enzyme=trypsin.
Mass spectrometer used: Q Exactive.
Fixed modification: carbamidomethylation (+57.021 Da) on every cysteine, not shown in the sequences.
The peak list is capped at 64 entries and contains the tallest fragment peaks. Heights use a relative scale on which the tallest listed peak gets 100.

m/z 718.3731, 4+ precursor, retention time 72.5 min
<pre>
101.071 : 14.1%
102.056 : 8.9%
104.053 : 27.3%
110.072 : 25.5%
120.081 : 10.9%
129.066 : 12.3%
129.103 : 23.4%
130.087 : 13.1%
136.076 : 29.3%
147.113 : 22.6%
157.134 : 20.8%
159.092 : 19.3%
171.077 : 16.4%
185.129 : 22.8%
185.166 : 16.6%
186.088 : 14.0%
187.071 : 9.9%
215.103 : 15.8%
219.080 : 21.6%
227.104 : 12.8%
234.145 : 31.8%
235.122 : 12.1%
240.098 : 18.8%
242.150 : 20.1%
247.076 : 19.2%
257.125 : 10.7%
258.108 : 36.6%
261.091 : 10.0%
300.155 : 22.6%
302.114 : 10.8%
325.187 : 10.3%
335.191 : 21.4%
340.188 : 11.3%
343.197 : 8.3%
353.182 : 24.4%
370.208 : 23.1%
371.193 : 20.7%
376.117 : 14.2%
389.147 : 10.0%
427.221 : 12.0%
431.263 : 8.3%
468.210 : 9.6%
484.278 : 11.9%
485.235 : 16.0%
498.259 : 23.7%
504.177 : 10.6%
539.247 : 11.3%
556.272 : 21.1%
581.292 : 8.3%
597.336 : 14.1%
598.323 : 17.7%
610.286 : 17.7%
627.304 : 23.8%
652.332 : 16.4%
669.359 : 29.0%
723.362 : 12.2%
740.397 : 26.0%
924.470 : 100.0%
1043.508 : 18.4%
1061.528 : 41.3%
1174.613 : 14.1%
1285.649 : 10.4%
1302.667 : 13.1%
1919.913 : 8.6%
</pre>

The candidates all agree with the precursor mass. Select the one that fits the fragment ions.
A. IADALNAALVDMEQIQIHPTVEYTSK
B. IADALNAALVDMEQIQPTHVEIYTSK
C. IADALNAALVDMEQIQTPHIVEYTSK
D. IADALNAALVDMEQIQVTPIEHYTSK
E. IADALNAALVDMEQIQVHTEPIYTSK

A, that is, IADALNAALVDMEQIQIHPTVEYTSK. b and y ions matched in the spectrum: 16 for A, 13 for B, 14 for C, 13 for D and 13 for E.

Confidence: 99%
Labelled peaks: 101.071 Q immonium, 102.056 E immonium, 104.053 M immonium, 110.072 H immonium, 129.103 y1-H2O, 130.087 y1-NH3, 136.076 Y immonium, 147.113 y1, 157.134 a2, 185.129 b2, 186.088 int NA, 187.071 int AD, 215.103 int VD, 219.080 int DM-CO, 234.145 y2, 235.122 int HP, 240.098 int EQ-H2O, 242.150 int QI, 247.076 int DM, 257.125 int NAA, 258.108 int EQ, 261.091 int ME, 300.155 b3, 335.191 y3, 343.197 a4, 353.182 b4-H2O, 370.208 int QIQ, 371.193 b4, 376.117 int DME, 389.147 int MEQ, 427.221 int PTVE, 484.278 b5, 498.259 y4, 504.177 int DMEQ, 581.292 b6-NH3, 598.323 b6, 627.304 y5, 652.332 b7-NH3, 669.359 b7, 723.362 b8-NH3, 740.397 b8, 924.470 y8, 1061.528 y9, 1174.613 y10, 1285.649 y11-NH3, 1302.667 y11